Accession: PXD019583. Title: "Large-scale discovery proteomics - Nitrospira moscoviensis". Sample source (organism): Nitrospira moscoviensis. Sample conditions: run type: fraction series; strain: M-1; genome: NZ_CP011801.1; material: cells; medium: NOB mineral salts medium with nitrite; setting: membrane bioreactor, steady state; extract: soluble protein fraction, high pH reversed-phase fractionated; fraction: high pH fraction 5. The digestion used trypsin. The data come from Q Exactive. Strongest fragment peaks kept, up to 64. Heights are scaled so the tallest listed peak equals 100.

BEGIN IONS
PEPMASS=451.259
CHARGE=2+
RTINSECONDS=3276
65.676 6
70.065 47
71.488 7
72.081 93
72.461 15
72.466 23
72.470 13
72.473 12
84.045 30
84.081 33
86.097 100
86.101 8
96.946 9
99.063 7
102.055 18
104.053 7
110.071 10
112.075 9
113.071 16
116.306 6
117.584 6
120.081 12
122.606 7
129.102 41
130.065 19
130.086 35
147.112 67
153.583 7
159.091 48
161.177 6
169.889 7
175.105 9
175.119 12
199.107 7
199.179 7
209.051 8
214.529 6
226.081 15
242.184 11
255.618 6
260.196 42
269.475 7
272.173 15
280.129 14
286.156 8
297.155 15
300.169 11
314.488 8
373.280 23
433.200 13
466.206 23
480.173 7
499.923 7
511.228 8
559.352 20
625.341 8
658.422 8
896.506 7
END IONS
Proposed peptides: {"ENVWLLK": "almost certain"}
Modifications: none
Intensity explained: 60%
Backbone bonds with an ion: 5 of 6
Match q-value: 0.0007
Protein: Thiopurine S-methyltransferase (tpm, A0A0K2GB89)
Position in protein: 204-210
Protein's organism: Nitrospira moscoviensis
Observed mass: 900.503 Da
Matched peaks: immonium V = 72.08, immonium E-H2O = 84.05, immonium K-NH3 = 84.08, immonium L/I = 86.10, a1 = 102.06, y1-H2O = 129.10, y1-NH3 = 130.09, y1 = 147.11, immonium W = 159.09, b2-H2O = 226.08, y2-H2O = 242.18, y2 = 260.20, int(WL-CO) = 272.17, int(VW) = 286.16, int(WL) = 300.17, y3 = 373.28, b4-H2O = 511.23, y4 = 559.35, y5 = 658.42